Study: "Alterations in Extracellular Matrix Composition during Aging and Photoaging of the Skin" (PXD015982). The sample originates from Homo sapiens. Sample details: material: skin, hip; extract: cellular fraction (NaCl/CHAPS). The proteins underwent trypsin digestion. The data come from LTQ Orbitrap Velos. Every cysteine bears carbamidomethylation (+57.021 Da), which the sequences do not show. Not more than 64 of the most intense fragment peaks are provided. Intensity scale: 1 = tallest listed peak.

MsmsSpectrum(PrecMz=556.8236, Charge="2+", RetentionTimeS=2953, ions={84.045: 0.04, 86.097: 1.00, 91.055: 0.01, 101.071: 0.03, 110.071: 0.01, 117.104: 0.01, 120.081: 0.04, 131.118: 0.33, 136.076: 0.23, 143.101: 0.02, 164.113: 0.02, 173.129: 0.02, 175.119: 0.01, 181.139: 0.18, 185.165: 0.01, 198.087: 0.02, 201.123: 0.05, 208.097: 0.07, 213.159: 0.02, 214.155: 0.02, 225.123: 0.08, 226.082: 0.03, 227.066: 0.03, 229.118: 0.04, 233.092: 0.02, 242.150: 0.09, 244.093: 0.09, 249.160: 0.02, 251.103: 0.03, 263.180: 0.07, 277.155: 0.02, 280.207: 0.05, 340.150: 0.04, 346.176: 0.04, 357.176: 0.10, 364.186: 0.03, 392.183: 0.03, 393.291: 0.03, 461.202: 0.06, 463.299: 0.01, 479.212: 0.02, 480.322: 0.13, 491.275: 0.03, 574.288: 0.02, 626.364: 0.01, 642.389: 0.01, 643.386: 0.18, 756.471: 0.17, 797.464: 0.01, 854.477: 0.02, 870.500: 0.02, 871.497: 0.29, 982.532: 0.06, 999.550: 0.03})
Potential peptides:
  LQDLYSIVR[Label:13C(6)] (prob. 99%)
PTMs: a heavy SILAC label on R9
Molecular formula: C44[13C]6H83N13O15
Monoisotopic mass: 1111.6333 Da
Precursor mass error: -0.6 ppm
Cleavages seen: 8 of 8
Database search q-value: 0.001
Protein's organism: Homo sapiens
Neutral mass: 1111.633 Da
Order taken from the database: none
Marked peaks:
  84.05 imm Q-NH3
  86.10 imm L/I
  101.07 imm Q
  136.08 imm Y
  164.11 y_1-NH3
  173.13 internal SI-CO
  181.14 y_1
  185.17 internal IV-CO
  201.12 internal SI
  213.16 internal IV
  214.16 a_2
  225.12 b_2-NH3
  229.12 internal DL
  233.09 internal YS-H2O
  242.15 b_2
  244.09 internal QD
  249.16 internal LY-CO
  251.10 internal YS
  263.18 y_2-NH3
  277.16 internal LY
  280.21 y_2
  340.15 b_3-NH3
  346.18 internal LYS-H2O
  357.18 b_3
  364.19 internal LYS
  392.18 internal DLY
  393.29 y_3
  463.30 y_4-NH3
  479.21 internal DLYS
  480.32 y_4
  491.28 y_8-H2O 2+
  626.36 y_5-NH3
  643.39 y_5
  756.47 y_6
  854.48 y_7-NH3
  871.50 y_7
  982.53 y_8-NH3
  999.55 y_8